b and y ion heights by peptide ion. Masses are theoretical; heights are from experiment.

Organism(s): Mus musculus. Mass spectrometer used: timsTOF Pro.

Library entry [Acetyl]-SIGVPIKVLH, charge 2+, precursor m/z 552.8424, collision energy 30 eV
(300.155 503) b3
(368.229 1000) y3
(399.224 201) b4
(496.277 345) b5
(496.324 324) y4
(706.461 784) y6
(805.529 367) y7
(836.524 518) b8
(862.551 201) y8

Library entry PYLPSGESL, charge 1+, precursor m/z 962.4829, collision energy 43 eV
(374.207 389) b3
(492.230 256) y5
(558.292 172) b5
(589.283 1000) y6
(615.314 350) b6
(702.367 511) y7
(744.356 417) b7
(831.388 344) b8
(865.430 439) y8

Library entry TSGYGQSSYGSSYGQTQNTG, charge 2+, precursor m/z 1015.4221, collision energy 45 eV
(409.172 485) b4
(419.188 598) y4
(466.193 742) b5
(520.236 1000) y5
(594.252 227) b6
(648.295 474) y6
(681.284 835) b7
(705.316 577) y7
(768.316 330) b8
(868.380 526) y8
(931.379 206) b9
(955.412 423) y9
(988.401 464) b10
(1042.444 835) y10
(1075.433 113) b11
(1099.465 93) y11

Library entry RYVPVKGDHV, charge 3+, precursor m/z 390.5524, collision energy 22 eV
(320.172 99) b2
(370.172 532) y3
(376.208 548) y7++
(419.240 1000) b3
(427.194 472) y4
(458.256 258) b8++
(516.293 179) b4
(526.785 500) b9++
(555.289 496) y5
(615.361 329) b5
(654.357 401) y6
(751.410 214) y7
(800.478 266) b7
(915.505 194) b8

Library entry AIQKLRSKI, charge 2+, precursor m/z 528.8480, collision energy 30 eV
(313.187 428) b3
(347.229 571) y3
(441.282 491) b4
(503.330 1000) y4
(554.366 544) b5
(616.414 384) y5
(710.467 303) b6
(744.509 777) y6
(872.568 982) y7
(925.594 223) b8
(985.652 428) y8

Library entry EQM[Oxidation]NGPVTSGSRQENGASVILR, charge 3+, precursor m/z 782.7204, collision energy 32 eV
(401.287 537) y3
(405.144 551) b3
(500.355 338) y4
(519.187 728) b4
(576.208 235) b5
(587.388 323) y5
(621.849 346) y11++
(693.876 404) y13++
(694.815 397) b13++
(715.446 346) y7
(737.392 485) y14++
(759.336 346) b14++
(772.329 235) b7
(787.916 463) y15++
(829.489 338) y8
(837.450 427) y16++
(885.977 390) y17++
(914.487 478) y18++
(923.903 574) b18++
(958.532 382) y9
(971.509 1000) y19++
(1045.026 434) y20++
(1086.590 360) y10

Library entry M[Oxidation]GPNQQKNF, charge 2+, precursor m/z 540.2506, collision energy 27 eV
(408.224 1000) y3
(536.283 78) y4
(544.218 302) b5
(664.341 380) y5
(672.277 357) b6
(800.372 589) b7
(875.437 364) y7
(914.415 271) b8
(932.458 93) y8

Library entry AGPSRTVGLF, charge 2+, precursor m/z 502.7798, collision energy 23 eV
(336.192 327) y3
(570.299 365) b6
(669.368 645) b7
(726.389 533) b8
(779.441 421) y7
(839.473 1000) b9
(876.494 327) y8

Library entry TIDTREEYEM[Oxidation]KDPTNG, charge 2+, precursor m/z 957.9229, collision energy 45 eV
(388.183 1000) y4
(503.210 985) y5
(587.315 409) b5
(631.305 500) y6
(1008.463 318) b8
(1070.446 151) y9

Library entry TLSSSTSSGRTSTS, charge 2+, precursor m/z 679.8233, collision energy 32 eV
(302.171 552) b3
(389.203 260) b4
(395.177 461) y4
(476.235 357) b5
(551.278 351) y5
(577.283 318) b6
(608.300 305) y6
(664.315 403) b7
(695.332 364) y7
(782.364 1000) y8
(883.412 312) y9
(964.469 396) b10
(970.444 559) y10
(1057.476 377) y11

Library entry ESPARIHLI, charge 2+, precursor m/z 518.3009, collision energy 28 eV
(382.245 198) y3
(385.172 160) b4
(495.329 172) y4
(541.273 377) b5
(651.430 269) y5
(654.357 332) b6
(722.467 168) y6
(791.416 795) b7
(819.520 1000) y7
(904.500 425) b8
(906.552 45) y8

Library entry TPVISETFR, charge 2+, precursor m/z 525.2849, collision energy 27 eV
(298.176 310) b3
(411.260 381) b4
(423.235 411) y3
(498.292 214) b5
(552.278 411) y4
(639.310 1000) y5
(752.394 482) y6
(851.462 690) y7
(948.515 280) y8